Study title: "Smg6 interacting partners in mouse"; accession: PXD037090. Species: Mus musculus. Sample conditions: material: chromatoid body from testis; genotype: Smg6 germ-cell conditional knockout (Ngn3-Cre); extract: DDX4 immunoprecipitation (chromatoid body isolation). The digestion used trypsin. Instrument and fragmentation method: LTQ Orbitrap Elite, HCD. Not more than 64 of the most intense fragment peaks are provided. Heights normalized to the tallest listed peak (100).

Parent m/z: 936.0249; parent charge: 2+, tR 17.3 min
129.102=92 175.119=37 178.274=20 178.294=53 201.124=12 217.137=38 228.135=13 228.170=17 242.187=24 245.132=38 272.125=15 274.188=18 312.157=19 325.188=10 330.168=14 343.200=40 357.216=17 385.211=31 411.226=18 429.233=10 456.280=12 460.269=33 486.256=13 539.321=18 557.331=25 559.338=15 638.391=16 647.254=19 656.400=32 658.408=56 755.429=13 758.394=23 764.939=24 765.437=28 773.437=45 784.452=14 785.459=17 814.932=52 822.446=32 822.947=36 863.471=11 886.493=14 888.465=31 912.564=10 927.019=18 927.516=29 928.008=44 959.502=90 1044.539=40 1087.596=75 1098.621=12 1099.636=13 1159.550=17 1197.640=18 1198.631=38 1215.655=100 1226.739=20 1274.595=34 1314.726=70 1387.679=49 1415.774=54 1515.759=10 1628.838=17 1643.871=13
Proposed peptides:
- VKDLTVQKADDVVWVR - very strong, 99%
Chemical formula: C84H139N23O25 | Calculated monoisotopic mass: 1870.0312 Da | Precursor mass error: +2.1 ppm | Share of listed intensity explained: 62% | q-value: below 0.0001 | Source protein: Aspartate--tRNA ligase, cytoplasmic (Dars1, Q922B2) | Location: 48-63 | Species: Mus musculus | Precursor neutral mass: 1870.035 Da | Order not fixed by the main ion series: none
Marked peaks:
y1	175.119
TV internal	201.124
VQ internal	228.135
b2	228.170
y2	274.188
DLT-H2O internal	312.157
b3-H2O	325.188
DLT internal	330.168
b3	343.200
KDL internal	357.216
DLTV internal	429.233
b4	456.280
y3	460.269
b5-H2O	539.321
b5	557.331
y4	559.338
b6-H2O	638.391
b6	656.400
y5	658.408
y6-H2O	755.429
y13^2+	764.939
y13^2+ M+1	765.437
y6	773.437
b7	784.452
y14^2+	822.446
y14^2+ M+1	822.947
y15^2+	886.493
y7	888.465
b8	912.564
precursor-H2O^2+	927.019
precursor-NH3^2+	927.516
y8	959.502
y9	1087.596
b10	1098.621
y10-H2O	1197.640
y10-NH3	1198.631
y10	1215.655
y11	1314.726
y12	1415.774
y14	1643.871
Apparently also in the isolation window: MILKIDDIRKPGESEE [z=2] - b2 245.132, y6 647.254, y9 1044.539, b10 1226.739, y11 1274.595, y12 1387.679